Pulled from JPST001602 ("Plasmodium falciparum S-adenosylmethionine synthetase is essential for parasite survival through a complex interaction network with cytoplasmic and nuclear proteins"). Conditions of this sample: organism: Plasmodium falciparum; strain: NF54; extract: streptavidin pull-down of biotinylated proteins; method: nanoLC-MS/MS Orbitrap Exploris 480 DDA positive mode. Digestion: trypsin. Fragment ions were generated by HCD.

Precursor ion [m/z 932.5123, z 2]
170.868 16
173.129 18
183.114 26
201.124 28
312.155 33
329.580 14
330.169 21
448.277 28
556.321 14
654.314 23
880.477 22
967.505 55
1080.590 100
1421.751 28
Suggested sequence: LSEINNIISGDFLSTLK (prob. 0.90)
Mods: none | Precursor mass error: +6.0 ppm | Intensity explained: 90% | Cleavages seen: 7 of 16 | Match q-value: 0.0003 | Stretches of unproven order: L1-S2, N5-I7, G10-L13, S14-K17
What each peak is:
173.129	a2
183.114	b2-H2O
201.124	b2
312.155	b3-H2O
330.169	b3
448.277	y4
654.314	b6-NH3
880.477	y8
967.505	y9
1080.590	y10
1421.751	y13